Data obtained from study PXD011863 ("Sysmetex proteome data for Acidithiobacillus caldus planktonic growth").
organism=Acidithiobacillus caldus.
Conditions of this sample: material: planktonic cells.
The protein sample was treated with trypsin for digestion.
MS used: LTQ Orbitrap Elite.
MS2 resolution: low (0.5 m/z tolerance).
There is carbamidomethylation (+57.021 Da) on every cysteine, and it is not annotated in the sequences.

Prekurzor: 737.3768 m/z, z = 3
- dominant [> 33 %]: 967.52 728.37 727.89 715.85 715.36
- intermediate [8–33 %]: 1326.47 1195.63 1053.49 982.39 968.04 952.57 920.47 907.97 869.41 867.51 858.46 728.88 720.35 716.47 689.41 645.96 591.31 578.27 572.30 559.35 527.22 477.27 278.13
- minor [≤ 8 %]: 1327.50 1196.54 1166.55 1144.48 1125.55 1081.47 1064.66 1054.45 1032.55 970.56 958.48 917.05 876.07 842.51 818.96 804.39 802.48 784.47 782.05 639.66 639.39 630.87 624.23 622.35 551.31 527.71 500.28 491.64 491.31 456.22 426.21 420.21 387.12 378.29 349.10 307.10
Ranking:
1. LYPGATGDFAALLNDLTVACK (90%)
Calculated mass: 2209.1089 Da
Precursor mass error: -0.2 ppm
Cleavages seen: 9 of 20
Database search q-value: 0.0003
Protein's organism: Acidithiobacillus caldus
Annotation:
967.52: y19^2+
907.97: b18-H2O^2+
920.47: y8
867.51: b17^2+
952.57: b19^2+
477.27: y4
645.96: b13^2+
858.46: b17-H2O^2+
578.27: y5
1032.55: b20^2+
917.05: b18^2+
1064.66: b11
307.10: y2
804.39: y15^2+
378.29: y3